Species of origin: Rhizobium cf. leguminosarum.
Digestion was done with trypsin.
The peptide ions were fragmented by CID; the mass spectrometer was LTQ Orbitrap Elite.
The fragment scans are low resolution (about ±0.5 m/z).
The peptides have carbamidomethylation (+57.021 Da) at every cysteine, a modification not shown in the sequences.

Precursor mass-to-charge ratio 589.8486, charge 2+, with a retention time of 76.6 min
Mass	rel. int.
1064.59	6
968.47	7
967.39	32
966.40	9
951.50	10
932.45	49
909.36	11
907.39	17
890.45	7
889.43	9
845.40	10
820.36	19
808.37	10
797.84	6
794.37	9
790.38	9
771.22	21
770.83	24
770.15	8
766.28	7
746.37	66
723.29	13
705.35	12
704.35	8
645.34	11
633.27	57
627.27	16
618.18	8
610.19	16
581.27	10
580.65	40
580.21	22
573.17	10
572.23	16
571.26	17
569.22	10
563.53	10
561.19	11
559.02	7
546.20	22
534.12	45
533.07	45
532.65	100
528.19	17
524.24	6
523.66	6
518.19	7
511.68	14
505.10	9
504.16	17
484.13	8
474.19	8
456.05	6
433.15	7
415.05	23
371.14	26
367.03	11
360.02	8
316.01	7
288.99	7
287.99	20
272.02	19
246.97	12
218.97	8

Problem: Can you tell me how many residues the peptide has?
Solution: A total of 10 residues.

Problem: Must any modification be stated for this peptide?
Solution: The answer is no.

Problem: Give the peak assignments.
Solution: 218.97 (a2) | 246.97 (b2) | 272.02 (y2) | 316.01 (b3-H2O) | 371.14 (y3) | 415.05 (b4-H2O) | 433.15 (b4) | 518.19 (a5) | 528.19 (b5-H2O) | 534.12 (y4) | 546.20 (b5) | 580.65 (p-H2O 2+) | 627.27 (b6-H2O) | 633.27 (y5) | 645.34 (b6) | 746.37 (y6) | 790.38 (b7-H2O) | 808.37 (b7) | 845.40 (y7) | 889.43 (b8-H2O) | 907.39 (b8) | 932.45 (y8)

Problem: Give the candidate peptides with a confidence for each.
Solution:
  FVSVIVYVPR - 0.99

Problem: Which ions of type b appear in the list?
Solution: b2, b4, b5, b6, b7 and b8.

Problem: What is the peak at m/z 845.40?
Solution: That's y7 at m/z 845.40, in other words the last 7 residues (VIVYVPR), charge 1+.

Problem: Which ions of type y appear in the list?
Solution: y2, y3, y4, y5, y6, y7 and y8.